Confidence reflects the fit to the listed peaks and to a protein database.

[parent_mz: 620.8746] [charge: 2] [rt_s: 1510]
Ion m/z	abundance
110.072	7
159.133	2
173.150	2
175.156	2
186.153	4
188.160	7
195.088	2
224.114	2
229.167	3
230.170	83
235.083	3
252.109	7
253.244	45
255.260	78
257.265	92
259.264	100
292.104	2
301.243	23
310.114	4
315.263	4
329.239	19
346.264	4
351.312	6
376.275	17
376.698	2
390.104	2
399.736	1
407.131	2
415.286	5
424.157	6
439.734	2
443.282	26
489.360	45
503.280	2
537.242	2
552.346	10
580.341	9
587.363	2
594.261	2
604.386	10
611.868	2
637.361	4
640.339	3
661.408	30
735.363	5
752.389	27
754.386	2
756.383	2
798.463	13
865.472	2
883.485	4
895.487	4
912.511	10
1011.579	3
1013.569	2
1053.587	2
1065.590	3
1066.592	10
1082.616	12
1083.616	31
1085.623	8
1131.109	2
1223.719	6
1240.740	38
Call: (+229.16)-VNHGDLK(+229.16)
Conf.: 99%
Could also be: n/a
Calculated monoisotopic mass: 1239.7341 Da | Intensity explained: 46% | Protein: Dehydrin (KIW84_011009, A0A9D4YMF5) | Position in protein: 209-215 | Protein's organism: Pisum sativum
Marked peaks:
- y1, 376.28
- y2, 489.36
- y3, 604.39
- y4, 661.41
- y5, 798.46
- y5++, 399.74
- y6, 912.51
- b1, 329.24
- b2, 443.28
- b3, 580.34
- b4, 637.36
- b5, 752.39
- b5++, 376.70
- b6, 865.47
- y3-NH3, 587.36
- y6-NH3, 895.49
- b5-NH3, 735.36
- a1, 301.24
- a2, 415.29
- a3, 552.35
- precursor-H2O++, 611.87
- precursor, 1240.74
- internal HGD, 310.11
- internal NHGD, 424.16
- imm H, 110.07
- whole tag, 230.17

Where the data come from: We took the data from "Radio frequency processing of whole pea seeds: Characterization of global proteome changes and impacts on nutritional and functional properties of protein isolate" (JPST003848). The sample was obtained from Lathyrus oleraceus subsp. oleraceus. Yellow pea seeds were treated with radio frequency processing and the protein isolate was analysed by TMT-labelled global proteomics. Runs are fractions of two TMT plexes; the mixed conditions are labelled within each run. Sample details: material: seed protein isolate. Digestion enzyme: trypsin. Data were collected on Q Exactive.